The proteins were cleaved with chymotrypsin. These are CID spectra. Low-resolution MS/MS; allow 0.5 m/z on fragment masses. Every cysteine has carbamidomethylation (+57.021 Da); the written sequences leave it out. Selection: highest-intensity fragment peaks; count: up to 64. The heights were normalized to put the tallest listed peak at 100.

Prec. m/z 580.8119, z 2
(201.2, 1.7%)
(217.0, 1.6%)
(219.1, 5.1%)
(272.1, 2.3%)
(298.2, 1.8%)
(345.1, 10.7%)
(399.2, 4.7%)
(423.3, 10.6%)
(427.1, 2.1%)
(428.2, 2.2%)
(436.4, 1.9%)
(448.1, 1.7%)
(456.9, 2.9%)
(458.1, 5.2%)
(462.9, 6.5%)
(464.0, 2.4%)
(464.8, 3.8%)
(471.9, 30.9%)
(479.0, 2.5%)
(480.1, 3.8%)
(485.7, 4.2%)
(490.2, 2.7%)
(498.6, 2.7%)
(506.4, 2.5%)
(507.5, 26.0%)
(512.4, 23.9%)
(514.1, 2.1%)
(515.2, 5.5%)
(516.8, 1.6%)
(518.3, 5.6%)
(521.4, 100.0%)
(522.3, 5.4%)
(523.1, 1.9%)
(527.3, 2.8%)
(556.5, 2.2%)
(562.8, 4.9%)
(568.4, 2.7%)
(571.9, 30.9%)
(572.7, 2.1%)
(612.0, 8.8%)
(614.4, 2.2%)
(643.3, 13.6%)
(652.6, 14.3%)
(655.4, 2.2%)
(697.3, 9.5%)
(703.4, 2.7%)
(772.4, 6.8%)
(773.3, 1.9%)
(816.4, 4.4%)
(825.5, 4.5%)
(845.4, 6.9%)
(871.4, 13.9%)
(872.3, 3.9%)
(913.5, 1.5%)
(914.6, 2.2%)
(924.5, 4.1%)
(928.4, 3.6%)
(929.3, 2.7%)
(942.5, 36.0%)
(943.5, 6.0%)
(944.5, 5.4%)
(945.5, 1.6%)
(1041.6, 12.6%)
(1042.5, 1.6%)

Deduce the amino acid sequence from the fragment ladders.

The 2+ precursor at m/z 580.8119 corresponds to a neutral mass of 1159.609 Da.

y series, C-terminal residue first, counted from water plus a proton (19.018):
y2 219.1: +200.1 = a gap, perhaps A + E, or L/I + S, or T + V
y? 518.3: +299.2 = a gap, perhaps L/I + W
y? 703.4: +185.1 = a gap, perhaps A + N, or G + K/Q
y? 816.4: +113.0 = L/I
Difference between MH+ and the last y ion: 344.2 = unidentified residues

b-ion series, N-terminus onward, starting at 1.007 (a proton):
b2 217.0: +216.0 = a gap, perhaps D + T, or E + S
b3 345.1: +128.1 = K/Q
b5 515.2: +170.1 = a gap, perhaps A + V, or G + L/I
b? 643.3: +128.1 = a gap, perhaps K/Q, or A + G
b? 772.4: +129.1 = E
b? 871.4: +99.0 = V
b? 942.5: +71.1 = A
b? 1041.6: +99.1 = V
From the final b ion to the full peptide (MH+, water subtracted): 101.0 = T

b 515.2 plus y 703.4 differs from the neutral mass plus two protons by 57.0 = G

Result: [gap 216.0](K/Q)LG[gap 128.1]EVAVT, incomplete where a mass is shown. Mass does not tell L from I, so L stands for either.

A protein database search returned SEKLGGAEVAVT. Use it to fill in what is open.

SE accounts for the 216.0 gap (calc. 216.075).
GA accounts for the 128.1 gap (calc. 128.059).
The peptide's calculated mass is 1159.608 Da.

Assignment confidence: secure, 99%
Matched peaks: {"y(2)": 219.1, "y(5)": 518.3, "y(8)": 703.4, "y(9)": 816.4, "b(2)": 217.0, "b(3)": 345.1, "b(5)": 515.2, "b(7)": 643.3, "b(8)": 772.4, "b(9)": 871.4, "b(10)": 942.5, "b(10)²⁺": 471.9, "b(11)": 1041.6, "b(11)²⁺": 521.4, "y(3)-H2O": 272.1, "b(10)-H2O": 924.5, "b(11)-H2O²⁺": 512.4, "parent-H2O²⁺": 571.9, "b(8) isotope": 773.3, "b(9) isotope": 872.3, "b(10) isotope": 943.5, "b(11) isotope": 1042.5}